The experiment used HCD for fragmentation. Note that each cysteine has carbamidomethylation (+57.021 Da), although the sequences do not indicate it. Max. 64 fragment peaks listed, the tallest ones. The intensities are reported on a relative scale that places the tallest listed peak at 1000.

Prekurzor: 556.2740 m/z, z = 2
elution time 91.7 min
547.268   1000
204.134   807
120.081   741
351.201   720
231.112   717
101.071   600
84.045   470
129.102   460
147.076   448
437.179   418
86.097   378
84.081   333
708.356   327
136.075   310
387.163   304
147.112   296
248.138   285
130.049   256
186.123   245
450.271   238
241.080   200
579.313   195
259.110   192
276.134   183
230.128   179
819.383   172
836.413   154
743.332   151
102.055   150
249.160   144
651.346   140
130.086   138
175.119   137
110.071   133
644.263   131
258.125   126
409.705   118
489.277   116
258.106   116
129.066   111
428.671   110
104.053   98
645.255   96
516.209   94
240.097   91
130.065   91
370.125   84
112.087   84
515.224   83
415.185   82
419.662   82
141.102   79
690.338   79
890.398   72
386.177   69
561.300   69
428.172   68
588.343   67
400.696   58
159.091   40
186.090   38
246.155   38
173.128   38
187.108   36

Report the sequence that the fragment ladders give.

Since the precursor at m/z 556.2740 has charge 2+, its neutral mass is 1110.533 Da.

y series (read from the C-terminus; start 19.018, water plus a proton):
y1 147.112: +128.094 = K
y2 204.134: +57.022 = G
y3 351.201: +147.067 = F
y4 450.271: +99.070 = V
y5 579.313: +129.042 = E
y6 708.356: +129.043 = E
y7 836.413: +128.057 = Q
Delta mass, final y ion to intact peptide (MH+): 275.13 = a mass that would fit F + Q, or K + M(+15.99)

From these steps alone: [275.13]QEEVFGK.

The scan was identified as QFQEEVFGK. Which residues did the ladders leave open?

275.13: QF, 275.127 by calculation
Calculated mass 1110.535 Da; observed 1110.533 Da.

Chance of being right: 0.99
Peak labels: 147.11 y1 +K | 204.13 y2 +G | 351.20 y3 +F | 450.27 y4 +V | 579.31 y5 +E | 708.36 y6 +E | 836.41 y7 +Q | 276.13 b2 +QF | 129.10 y1-H2O | 130.09 y1-NH3 | 186.12 y2-H2O | 187.11 y2-NH3 | 561.30 y5-H2O | 690.34 y6-H2O | 819.38 y7-NH3 | 409.71 y7-H2O++ | 258.13 b2-H2O | 259.11 b2-NH3 | 386.18 b3-H2O | 387.16 b3-NH3 | 515.22 b4-H2O | 516.21 b4-NH3 | 644.26 b5-H2O | 645.26 b5-NH3 | 743.33 b6-H2O | 890.40 b7-H2O | 101.07 a1 | 248.14 a2 | 547.27 precursor-H2O++ | 240.10 int. QE-H2O | 258.11 int. QE | 84.05 imm E-H2O | 84.08 imm K-NH3 | 102.06 imm E | 120.08 imm F